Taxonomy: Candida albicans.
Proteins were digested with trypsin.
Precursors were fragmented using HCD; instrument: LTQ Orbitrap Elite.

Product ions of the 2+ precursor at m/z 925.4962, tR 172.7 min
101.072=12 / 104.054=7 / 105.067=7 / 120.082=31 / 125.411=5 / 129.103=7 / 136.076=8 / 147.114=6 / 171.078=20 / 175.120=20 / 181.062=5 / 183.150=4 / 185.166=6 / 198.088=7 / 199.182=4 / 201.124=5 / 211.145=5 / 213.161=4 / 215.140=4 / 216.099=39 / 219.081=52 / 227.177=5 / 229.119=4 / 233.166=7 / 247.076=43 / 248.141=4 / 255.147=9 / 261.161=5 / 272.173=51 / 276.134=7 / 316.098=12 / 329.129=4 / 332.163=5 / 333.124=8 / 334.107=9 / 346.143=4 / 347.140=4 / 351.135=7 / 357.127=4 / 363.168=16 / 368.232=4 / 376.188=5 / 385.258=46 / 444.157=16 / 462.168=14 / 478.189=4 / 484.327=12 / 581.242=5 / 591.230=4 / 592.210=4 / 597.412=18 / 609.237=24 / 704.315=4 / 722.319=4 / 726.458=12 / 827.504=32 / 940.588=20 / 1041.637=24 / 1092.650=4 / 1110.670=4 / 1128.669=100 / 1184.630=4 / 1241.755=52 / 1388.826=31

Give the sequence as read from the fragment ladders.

The neutral mass calculated from the precursor m/z 925.4962 and charge 2+ is 1848.978 Da.

From a start of water plus a proton (19.018), the y ions read from the C-terminal end:
y1 175.120: +156.102 = R
y2 272.173: +97.053 = P
y3 385.258: +113.085 = L/I
y4 484.327: +99.069 = V
y5 597.412: +113.085 = L/I
y6 726.458: +129.046 = E
y7 827.504: +101.046 = T
y8 940.588: +113.084 = L/I
y9 1041.637: +101.049 = T
y10 1128.669: +87.032 = S
y11 1241.755: +113.086 = L/I
y12 1388.826: +147.071 = F
How far from the last y ion to MH+? 461.16 = an open gap

b ladder, read from the N-terminal end, beginning with a proton (1.007):
b2 247.076: +246.069 = maybe D + M; order not shown
b3 334.107: +87.031 = S
b4 462.168: +128.061 = Q
b5 609.237: +147.069 = F
b6 722.319: +113.082 = L/I

Combined: (246.069 Da)SQFLSTLTELVLPR. These steps give only the mass of each gap. Any L could be I.

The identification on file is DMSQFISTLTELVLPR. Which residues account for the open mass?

246.069: DM, 246.067 by calculation
Its calculated mass is 1848.966 Da, and the precursor gives 1848.978.

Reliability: 0.99
What each peak is: 101.072 immonium Q | 104.054 immonium M | 120.082 immonium F | 175.120 y1 | 183.150 internal-LP-CO | 185.166 internal-LV-CO | 198.088 internal-SQ-H2O | 201.124 internal-IS | 211.145 internal-LP | 213.161 internal-LV | 215.140 internal-TL | 216.099 internal-SQ | 219.081 a2 | 233.166 internal-FI-CO | 247.076 b2 | 248.141 internal-QF-CO | 255.147 y2-NH3 | 261.161 internal-FI | 272.173 y2 | 276.134 internal-QF | 316.098 b3-H2O | 329.129 internal-MSQ-H2O | 334.107 b3 | 347.140 internal-MSQ | 363.168 internal-SQF | 368.232 y3-NH3 | 385.258 y3 | 444.157 b4-H2O | 462.168 b4 | 484.327 y4 | 581.242 a5 | 591.230 b5-H2O | 592.210 b5-NH3 | 597.412 y5 | 609.237 b5 | 704.315 b6-H2O | 722.319 b6 | 726.458 y6 | 827.504 y7 | 940.588 y8 | 1041.637 y9 | 1128.669 y10 | 1241.755 y11 | 1388.826 y12